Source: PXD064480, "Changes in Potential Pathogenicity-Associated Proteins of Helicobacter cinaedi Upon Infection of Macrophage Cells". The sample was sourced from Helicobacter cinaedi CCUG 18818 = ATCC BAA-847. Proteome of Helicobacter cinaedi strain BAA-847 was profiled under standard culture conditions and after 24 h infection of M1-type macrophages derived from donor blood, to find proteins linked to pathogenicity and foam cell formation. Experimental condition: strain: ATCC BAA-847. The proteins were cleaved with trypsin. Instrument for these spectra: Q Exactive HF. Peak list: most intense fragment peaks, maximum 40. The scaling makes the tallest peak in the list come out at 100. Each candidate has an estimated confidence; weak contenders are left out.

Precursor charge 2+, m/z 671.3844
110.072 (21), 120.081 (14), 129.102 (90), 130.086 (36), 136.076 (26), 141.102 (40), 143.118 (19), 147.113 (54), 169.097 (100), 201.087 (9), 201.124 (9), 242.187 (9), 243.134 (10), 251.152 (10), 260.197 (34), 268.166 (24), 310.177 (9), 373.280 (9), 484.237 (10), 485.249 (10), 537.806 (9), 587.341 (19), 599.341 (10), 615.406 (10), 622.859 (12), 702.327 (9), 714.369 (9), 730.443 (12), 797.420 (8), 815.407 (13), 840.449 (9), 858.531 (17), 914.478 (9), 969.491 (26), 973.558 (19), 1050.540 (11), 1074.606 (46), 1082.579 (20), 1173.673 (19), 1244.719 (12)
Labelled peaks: y1 +K at 147.11 | y2 +L at 260.20 | y3 +I at 373.28 | y5 +LE at 615.41 | y7 +KD at 858.53 | y8 +D at 973.56 | y9 +T at 1074.61 | y9++ at 537.81 | y10 +V at 1173.67 | y10++ at 587.34 | y11 +A at 1244.72 | y11++ at 622.86 | b2 +PA at 169.10 | b3 +V at 268.17 | b5 +TD at 484.24 | b8 +KDL at 840.45 | b9 +E at 969.49 | b9++ at 485.25 | b10 +I at 1082.58 | y1-H2O at 129.10 | y1-NH3 at 130.09 | y2-H2O at 242.19 | a2 at 141.10 | internal-VT at 201.12 | internal-LE at 243.13
Potential peptides:
1. PAVTDKDLEILK [secure]
Calculated mass: 1340.7551 Da; Precursor mass error: -0.7 ppm; Explained intensity: 77%; Backbone bonds with an ion: 10 of 11; Observed mass: 1340.754 Da; Order not fixed by the main ion series: K6-D7